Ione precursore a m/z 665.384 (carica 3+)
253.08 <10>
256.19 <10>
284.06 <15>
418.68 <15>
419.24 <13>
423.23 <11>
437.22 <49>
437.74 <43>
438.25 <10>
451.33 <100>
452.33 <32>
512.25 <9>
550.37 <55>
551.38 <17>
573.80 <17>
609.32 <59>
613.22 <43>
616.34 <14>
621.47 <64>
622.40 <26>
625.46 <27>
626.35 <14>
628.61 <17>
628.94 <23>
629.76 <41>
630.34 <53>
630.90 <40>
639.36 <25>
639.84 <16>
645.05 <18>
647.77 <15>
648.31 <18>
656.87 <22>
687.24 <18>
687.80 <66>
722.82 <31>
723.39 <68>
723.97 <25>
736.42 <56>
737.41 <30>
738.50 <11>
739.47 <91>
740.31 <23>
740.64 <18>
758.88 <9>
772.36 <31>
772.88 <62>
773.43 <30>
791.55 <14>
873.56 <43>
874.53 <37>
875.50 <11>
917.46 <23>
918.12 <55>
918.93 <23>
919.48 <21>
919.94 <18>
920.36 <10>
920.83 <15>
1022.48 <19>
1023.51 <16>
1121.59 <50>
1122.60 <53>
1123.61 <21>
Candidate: [+304.2071]-TGYLPWVHDAVK[+304.2071]
Conf.: 99%
Calculated monoisotopic mass: 1993.1282 Da
Matched intensity: 47%
Cleavages seen: 7 of 11
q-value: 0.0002
Protein match: Putative ABC transporter, periplasmic iron-siderophore binding protein (KY5_7488c, A0A291QLW3)
Residues: 99-110
Organism: Streptomyces formicae
Order not fixed by the main ion series: T1-L4, P5-W6
Peaks accounted for: y1 (451.33); y2 (550.37); y3 (621.47); y4 (736.42); y5 (873.56); y5²⁺ (437.22); y8²⁺ (628.61); b4 (739.47); b6 (1022.48); b6²⁺ (512.25); b7 (1121.59); b8²⁺ (630.34); b9²⁺ (687.80); b10²⁺ (722.82); b11²⁺ (772.88); y1+i (452.33); y2+i (551.38); y3+i (622.40); y4+i (737.41); b4+i (740.31); b6+i (1023.51)

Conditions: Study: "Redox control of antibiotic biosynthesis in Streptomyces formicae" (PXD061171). Organism of origin: Streptomyces formicae. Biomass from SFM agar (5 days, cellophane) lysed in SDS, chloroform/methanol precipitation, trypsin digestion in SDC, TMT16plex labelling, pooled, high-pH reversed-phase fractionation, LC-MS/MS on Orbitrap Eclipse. Sample conditions: material: whole-cell biomass; medium: SFM agar; time: 5 days growth. Cleaved with trypsin. The fragmentation method was CID, and the measurements were made on Orbitrap Eclipse. Low-resolution MS/MS; allow 0.5 m/z on fragment masses.